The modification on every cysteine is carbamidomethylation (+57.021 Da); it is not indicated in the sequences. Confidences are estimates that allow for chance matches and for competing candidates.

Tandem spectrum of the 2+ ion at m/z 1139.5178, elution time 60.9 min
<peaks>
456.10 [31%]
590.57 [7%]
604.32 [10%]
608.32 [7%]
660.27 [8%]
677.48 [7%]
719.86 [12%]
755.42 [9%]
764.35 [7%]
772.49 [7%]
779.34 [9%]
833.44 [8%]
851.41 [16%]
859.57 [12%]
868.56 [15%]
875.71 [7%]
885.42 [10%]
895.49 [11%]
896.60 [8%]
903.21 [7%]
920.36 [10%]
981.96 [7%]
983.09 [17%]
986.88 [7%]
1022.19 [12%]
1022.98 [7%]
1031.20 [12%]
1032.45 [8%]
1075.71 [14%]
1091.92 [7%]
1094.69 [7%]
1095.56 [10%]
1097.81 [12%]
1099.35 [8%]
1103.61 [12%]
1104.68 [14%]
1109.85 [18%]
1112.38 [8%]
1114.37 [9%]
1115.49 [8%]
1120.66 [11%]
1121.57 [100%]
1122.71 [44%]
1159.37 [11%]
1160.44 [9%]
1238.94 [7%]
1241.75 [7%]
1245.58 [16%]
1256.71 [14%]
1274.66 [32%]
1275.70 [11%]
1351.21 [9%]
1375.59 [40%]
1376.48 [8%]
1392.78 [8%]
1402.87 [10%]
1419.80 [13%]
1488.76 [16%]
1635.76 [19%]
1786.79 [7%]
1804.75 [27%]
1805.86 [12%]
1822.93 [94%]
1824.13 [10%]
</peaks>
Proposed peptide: EALNNTFITN[+0.9840]HYSSNDPDPK (prob. 95%)
Mods: deamidation on N10
Monoisotopic mass: 2277.0186 Da
Precursor mass error: +1.1 ppm
Share of listed intensity explained: 42%
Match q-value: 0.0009
Protein match: Branched-chain amino acid transport system substrate-binding protein (HNR31_002564, A0A7V9Z872)
Species: Thermaerobacillus caldiproteolyticus
Neutral mass: 2277.021 Da
Order not shown by the fragments: E1-L3, N4-T6, S13-D16, P17-K20
Ion assignments: {"1822.93": "b16", "1375.59": "y12", "1274.66": "y11", "456.10": "y4", "1804.75": "b16-H2O", "1635.76": "y14", "983.09": "y17++", "1488.76": "y13", "1256.71": "b11", "1419.80": "b12", "859.57": "y8", "1275.70": "y11 13C", "1159.37": "y10", "1402.87": "b12-NH3", "885.42": "b8-H2O", "1824.13": "b16 13C", "1160.44": "y10 13C", "755.42": "y7-NH3", "1376.48": "y12 13C", "875.71": "a8"}

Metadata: Sample species: Thermaerobacillus caldiproteolyticus. Conditions of this sample: strain: 1A02591; material: culture supernatant (secretome); medium: casein medium (0.3% casein, 0.2% yeast extract, artificial seawater, pH 7.5); time: 12 h growth at 55°C; extract: TCA/acetone precipitated proteins, trypsin digest; genome: JAEILW000000000. Proteins were subjected to digestion with trypsin. Tandem mass spectra were obtained on LTQ Orbitrap Elite by means of CID fragmentation. Expect fragment mass errors of up to 0.5 m/z.